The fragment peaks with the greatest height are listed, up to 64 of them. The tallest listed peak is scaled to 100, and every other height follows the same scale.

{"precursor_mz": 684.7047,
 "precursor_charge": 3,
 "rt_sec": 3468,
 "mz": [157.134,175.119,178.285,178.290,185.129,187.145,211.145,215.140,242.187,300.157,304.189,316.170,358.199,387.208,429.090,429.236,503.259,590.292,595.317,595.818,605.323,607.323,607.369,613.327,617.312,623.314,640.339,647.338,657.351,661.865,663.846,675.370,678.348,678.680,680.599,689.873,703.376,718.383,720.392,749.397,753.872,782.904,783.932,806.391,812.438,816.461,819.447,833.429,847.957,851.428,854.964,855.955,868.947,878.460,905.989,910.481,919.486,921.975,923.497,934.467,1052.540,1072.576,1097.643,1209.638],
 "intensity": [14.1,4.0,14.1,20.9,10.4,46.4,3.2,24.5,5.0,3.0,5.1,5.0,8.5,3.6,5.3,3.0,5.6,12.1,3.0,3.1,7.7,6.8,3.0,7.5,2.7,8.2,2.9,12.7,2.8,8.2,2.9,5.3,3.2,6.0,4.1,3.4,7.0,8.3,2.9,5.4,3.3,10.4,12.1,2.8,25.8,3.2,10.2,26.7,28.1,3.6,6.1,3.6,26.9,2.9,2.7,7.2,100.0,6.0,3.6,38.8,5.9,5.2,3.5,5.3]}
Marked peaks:
175.119: y1
503.259: y5
590.292: y6
703.376: y7
816.461: y8
1072.576: y10
1209.638: y11
605.323: y11++
661.865: y12++
783.932: y14++
812.438: y15++
847.957: y16++
919.486: y17++
613.327: y17+++
215.140: b2
358.199: b3
429.236: b4
675.370: b12++
910.481: y17-H2O++
187.145: a2
Rank 1: TIE(+14.02)AGMILHQQLLSGAAER, probable, 90%
Modified residues: methylation on E3
Theoretical neutral mass: 2051.0834 Da
Intensity explained: 50%
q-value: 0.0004
From protein: RNA polymerase-associated protein RapA (rapA, P60241)
Organism: Escherichia coli
Observed mass: 2051.092 Da
Residues whose order the peaks leave open: T1-I2, M6-I7, G15-E18

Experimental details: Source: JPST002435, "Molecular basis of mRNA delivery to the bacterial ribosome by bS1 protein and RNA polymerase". Sample source (organism): Escherichia coli. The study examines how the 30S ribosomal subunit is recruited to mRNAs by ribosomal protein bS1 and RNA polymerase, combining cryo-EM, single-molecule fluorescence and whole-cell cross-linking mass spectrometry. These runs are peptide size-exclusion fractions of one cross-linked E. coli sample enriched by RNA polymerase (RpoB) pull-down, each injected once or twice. The sample: fraction: peptide SEC fraction 8. The protease here was trypsin. Measured on Orbitrap Fusion Lumos (HCD).